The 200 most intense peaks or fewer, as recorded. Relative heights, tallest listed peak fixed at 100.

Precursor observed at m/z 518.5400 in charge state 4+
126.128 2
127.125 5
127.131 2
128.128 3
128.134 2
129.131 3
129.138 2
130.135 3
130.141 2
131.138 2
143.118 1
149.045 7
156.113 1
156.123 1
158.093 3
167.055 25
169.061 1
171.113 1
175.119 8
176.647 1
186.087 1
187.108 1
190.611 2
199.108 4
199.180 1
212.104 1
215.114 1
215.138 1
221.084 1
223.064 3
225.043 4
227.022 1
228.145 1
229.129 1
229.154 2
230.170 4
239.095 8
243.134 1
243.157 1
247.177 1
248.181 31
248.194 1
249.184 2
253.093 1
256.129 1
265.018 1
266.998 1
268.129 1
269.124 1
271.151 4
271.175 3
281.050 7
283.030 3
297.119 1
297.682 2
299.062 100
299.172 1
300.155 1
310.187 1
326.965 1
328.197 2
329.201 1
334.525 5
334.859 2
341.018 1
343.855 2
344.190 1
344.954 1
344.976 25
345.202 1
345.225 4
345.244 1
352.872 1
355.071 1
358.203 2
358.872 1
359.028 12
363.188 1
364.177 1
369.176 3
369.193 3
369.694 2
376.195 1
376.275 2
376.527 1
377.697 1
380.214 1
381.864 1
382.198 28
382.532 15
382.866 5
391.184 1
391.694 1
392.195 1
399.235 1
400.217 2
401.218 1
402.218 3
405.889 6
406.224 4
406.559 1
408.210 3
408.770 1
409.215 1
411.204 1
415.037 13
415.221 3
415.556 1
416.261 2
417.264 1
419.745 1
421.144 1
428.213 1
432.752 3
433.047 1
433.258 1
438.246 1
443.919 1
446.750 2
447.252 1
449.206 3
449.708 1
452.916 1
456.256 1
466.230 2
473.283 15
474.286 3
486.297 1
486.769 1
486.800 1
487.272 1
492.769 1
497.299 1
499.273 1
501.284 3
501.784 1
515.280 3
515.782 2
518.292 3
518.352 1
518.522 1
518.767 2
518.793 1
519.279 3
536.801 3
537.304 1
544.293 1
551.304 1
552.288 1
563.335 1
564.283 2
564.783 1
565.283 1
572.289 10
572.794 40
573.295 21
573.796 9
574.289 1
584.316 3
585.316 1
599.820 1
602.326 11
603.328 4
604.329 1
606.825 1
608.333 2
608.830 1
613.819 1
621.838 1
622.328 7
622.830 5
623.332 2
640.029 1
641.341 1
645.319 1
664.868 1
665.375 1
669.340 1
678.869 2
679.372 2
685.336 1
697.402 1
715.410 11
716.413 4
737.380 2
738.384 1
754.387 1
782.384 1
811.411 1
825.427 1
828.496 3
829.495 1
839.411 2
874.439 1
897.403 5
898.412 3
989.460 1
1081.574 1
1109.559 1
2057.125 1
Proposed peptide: (+229.16)-GGRHPSAHDVILEGAGLR
Certainty: 99%
PTMs: a TMT 6/10/11-plex tag on the N-terminus | Formula: C86[13C]4H148N29[15N]O26 | Calculated monoisotopic mass: 2070.1286 Da | Mass error: +1.1 ppm | Matched intensity: 41% | Bond coverage: 10 of 17 | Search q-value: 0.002 | From protein: Laminin subunit gamma-2 (LAMC2, Q13753) | Protein positions: 278-295 | Residues whose order the peaks leave open: G1-A7, G16-L17
Peak labels: y1 at 175.119, y3 at 345.225, y4 at 416.261, y5 at 473.283, y6 at 602.326, y7 at 715.410, y8 at 828.496, b7²⁺ at 446.750, b8²⁺ at 515.280, b8³⁺ at 343.855, b9²⁺ at 572.794, b9³⁺ at 382.198, b10²⁺ at 622.328, b10³⁺ at 415.221, b11²⁺ at 678.869, b11³⁺ at 452.916, y1-NH3 at 158.093, y2-NH3 at 271.175, y3-NH3 at 328.197, y4-NH3 at 399.235, y5-NH3 at 456.256, y6-H2O at 584.316, y7-H2O at 697.402, b4-H2O²⁺ at 310.187, b9-NH3²⁺ at 564.283, b10-NH3²⁺ at 613.819, int. GAG at 186.087, int. PSA at 256.129, int. GAGL at 299.172, int. LEG at 300.155, tag ion at 230.170, reporter at 126.128, reporter at 127.125, reporter at 127.131, reporter at 128.128, reporter at 128.134, reporter at 129.131, reporter at 129.138, reporter at 130.135, reporter at 130.141, reporter at 131.138, y3-NH3 13C at 329.201, b8³⁺ 13C at 344.190, b9³⁺ 13C at 382.532, b9³⁺ 13C2 at 382.866, b10³⁺ 13C at 415.556, y4 13C at 417.264, b7²⁺ 13C at 447.252, y5 13C at 474.286, b8²⁺ 13C at 515.782, b9-NH3²⁺ 13C at 564.783, b9-NH3²⁺ 13C2 at 565.283, b9²⁺ 13C at 573.295, b9²⁺ 13C2 at 573.796, y6-H2O 13C at 585.316, y6 13C at 603.328, y6 13C2 at 604.329, b10²⁺ 13C at 622.830, b10²⁺ 13C2 at 623.332, b11²⁺ 13C at 679.372, y7 13C at 716.413, y8 13C at 829.495

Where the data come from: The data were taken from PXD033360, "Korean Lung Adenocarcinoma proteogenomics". The sample was obtained from Homo sapiens. Sample details: material: lung tissue; clinical group: never-smoker lung adenocarcinoma without EGFR or ALK alteration; extract: tryptic peptides, high-pH reversed-phase fraction, global proteome; fraction: 16. The proteins were cleaved with trypsin. The instrument in this experiment was Q Exactive; ions were fragmented by HCD.